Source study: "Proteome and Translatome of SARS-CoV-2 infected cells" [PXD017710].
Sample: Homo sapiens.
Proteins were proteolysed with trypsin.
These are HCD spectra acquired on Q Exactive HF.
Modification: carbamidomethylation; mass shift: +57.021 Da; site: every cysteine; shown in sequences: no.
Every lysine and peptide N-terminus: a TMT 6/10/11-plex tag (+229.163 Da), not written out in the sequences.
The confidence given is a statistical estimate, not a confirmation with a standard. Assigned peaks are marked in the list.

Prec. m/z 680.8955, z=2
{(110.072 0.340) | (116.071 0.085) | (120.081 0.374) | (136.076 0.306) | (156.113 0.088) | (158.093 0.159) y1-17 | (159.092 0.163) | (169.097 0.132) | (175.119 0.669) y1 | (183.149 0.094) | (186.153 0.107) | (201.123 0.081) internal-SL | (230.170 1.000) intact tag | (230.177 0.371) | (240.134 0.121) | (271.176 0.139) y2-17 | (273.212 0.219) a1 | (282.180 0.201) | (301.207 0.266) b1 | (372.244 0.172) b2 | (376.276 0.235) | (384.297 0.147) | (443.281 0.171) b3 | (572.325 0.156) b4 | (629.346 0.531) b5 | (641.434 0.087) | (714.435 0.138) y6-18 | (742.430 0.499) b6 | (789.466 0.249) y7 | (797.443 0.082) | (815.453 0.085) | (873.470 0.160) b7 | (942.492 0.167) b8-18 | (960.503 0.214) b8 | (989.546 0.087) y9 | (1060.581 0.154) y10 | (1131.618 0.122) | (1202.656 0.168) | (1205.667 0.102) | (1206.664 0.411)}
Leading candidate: AAAEGLMSLLR - 99%
Modifications: only the fixed ones
Formula: C56[13C]4H106N15[15N]O17S
Calculated monoisotopic mass: 1359.7747 Da
Precursor mass error: +1.3 ppm
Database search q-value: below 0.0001
Protein: Cell division cycle protein 27 homolog (CDC27, P30260)
Location: 457-467
Precursor neutral mass: 1359.776 Da
Residues the ladder does not order: none